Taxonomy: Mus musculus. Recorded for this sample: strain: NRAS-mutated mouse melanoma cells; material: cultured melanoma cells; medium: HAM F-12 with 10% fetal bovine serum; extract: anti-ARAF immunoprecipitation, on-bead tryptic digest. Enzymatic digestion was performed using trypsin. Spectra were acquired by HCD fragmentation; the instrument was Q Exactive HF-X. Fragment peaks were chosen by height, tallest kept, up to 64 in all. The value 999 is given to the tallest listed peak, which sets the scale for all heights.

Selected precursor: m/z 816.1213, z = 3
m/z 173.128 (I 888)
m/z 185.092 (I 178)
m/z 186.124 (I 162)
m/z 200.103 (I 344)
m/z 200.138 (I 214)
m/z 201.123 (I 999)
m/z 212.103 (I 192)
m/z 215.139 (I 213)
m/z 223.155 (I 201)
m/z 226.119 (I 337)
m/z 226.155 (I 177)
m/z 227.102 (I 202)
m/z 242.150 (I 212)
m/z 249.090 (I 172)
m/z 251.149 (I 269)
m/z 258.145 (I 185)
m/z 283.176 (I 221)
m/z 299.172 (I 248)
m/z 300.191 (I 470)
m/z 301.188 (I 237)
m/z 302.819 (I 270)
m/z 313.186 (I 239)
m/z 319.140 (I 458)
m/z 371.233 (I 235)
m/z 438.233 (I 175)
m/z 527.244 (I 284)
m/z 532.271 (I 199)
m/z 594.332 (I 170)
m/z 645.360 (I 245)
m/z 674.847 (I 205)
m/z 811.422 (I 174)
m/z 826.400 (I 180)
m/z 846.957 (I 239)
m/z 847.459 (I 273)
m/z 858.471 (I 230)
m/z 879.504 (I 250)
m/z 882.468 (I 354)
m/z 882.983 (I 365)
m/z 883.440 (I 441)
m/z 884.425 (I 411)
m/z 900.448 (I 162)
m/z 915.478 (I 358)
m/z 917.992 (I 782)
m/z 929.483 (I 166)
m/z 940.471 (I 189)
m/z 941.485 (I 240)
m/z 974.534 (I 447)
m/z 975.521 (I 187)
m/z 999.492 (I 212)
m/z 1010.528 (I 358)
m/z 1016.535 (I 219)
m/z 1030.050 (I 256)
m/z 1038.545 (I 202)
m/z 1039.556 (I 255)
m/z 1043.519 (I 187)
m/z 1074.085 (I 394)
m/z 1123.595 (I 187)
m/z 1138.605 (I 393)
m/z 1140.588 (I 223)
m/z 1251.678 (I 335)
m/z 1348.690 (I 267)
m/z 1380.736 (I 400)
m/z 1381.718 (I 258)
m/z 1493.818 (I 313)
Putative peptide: SLVAQLAAAQLELQMTALRYQK (prob. 0.99)
Calculated mass: 2445.3414 Da
Mass error: +0.3 ppm
Explained intensity: 48%
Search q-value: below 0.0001
Organism: Mus musculus
Order not fixed by the main ion series: S1-L2, A9-Q10, T16-L18, Y20-K22
Fragment matches: {"y3": 438.233, "y4": 594.332, "y7": 879.504, "y8": 1010.528, "y9": 1138.605, "y10": 1251.678, "y11": 1380.736, "y12": 1493.818, "y14++": 846.957, "y15++": 882.468, "y16++": 917.992, "y17++": 974.534, "y19++": 1074.085, "b2": 201.123, "b3": 300.191, "b4": 371.233, "y2-NH3": 258.145, "y18-NH3++": 1030.050, "a2": 173.128, "internal-AQ": 200.103, "internal-QL": 242.150, "internal-VAQ": 299.172, "internal-AQL": 313.186, "y14++ M+1": 847.459}